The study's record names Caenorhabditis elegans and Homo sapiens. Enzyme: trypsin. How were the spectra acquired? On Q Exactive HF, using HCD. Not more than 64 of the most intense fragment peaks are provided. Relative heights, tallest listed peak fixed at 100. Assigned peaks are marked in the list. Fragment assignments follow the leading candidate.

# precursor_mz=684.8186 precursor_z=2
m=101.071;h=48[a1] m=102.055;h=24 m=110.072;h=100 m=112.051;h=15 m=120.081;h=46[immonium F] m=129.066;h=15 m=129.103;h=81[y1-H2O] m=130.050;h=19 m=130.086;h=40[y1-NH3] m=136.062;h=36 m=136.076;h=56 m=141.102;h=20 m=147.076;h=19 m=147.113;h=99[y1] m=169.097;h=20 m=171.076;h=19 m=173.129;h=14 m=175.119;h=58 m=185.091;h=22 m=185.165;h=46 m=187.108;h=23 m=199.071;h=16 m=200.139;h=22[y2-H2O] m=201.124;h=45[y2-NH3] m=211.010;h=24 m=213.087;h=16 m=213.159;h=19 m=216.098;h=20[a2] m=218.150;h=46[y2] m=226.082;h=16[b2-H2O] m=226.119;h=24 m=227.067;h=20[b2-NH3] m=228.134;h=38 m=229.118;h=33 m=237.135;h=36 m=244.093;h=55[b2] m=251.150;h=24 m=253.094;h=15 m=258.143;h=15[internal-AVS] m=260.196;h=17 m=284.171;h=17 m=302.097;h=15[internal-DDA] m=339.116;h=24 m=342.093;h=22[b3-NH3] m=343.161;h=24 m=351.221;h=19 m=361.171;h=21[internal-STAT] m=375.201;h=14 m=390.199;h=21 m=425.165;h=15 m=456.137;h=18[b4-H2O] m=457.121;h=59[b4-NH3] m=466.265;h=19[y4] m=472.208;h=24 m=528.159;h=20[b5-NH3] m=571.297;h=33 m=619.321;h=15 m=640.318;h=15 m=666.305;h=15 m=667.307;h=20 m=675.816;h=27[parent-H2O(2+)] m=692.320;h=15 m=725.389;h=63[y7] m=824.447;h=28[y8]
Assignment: QDDDAVSTATFAK, 0.99
Modified residues: none | Molecular formula: C57H89N15O24 | Calculated monoisotopic mass: 1367.6205 Da | Precursor error: +1.6 ppm | Intensity explained: 45% | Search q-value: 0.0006 | Protein: Moesin/ezrin/radixin homolog 1 (frm-1, G5EEG8) | Location: 403-415 | Neutral mass: 1367.623 Da | Residues the ladder does not order: Q1-D2, D3-A5, S7-A9, T10-F11